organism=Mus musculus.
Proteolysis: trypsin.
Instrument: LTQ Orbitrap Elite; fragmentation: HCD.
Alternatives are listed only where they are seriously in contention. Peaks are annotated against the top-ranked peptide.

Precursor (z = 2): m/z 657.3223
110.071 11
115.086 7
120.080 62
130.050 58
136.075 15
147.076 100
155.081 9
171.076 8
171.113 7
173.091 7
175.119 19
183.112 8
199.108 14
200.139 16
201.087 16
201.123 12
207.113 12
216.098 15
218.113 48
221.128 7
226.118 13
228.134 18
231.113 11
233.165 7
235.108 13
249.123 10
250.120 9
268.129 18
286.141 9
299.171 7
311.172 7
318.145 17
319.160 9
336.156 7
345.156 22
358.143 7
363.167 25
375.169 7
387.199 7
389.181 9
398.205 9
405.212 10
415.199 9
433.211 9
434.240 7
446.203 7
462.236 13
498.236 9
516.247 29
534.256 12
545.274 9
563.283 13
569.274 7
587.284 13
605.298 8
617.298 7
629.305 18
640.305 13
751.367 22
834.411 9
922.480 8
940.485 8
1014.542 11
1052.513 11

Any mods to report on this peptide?
No reportable modification.

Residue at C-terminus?
Glutamine, written Q.

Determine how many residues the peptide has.
Peptide length = 12 residues.

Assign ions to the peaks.
y1+ +Q: 147.08
y2+ +A: 218.11
y3+ +T: 319.16
y7+: 751.37
b2+ +FS: 235.11
b3+ +Q: 363.17
b4+ +V: 462.24
b5+ +T: 563.28
y1-NH3+: 130.05
y2-NH3+: 201.09
b3-H2O+: 345.16
b5-H2O+: 545.27
a2+: 207.11
a4+: 434.24
int. TA-H2O: 155.08
int. TP-CO: 171.11
int. TA: 173.09
int. VT-H2O: 183.11
int. TP: 199.11
int. QV-CO: 200.14
int. VT: 201.12
int. SQ: 216.10
int. FT-CO: 221.13
int. QV: 228.13
int. FT-H2O: 231.11
int. FT: 249.12
int. PTS-H2O: 268.13
int. PTS: 286.14
int. TSF-H2O: 318.15
int. TSF: 336.16
int. PTSF: 433.21
int. PTSFT: 534.26
immonium F: 120.08

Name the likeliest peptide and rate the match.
{"FSQVTPTSFTAQ": "very strong, 99%"}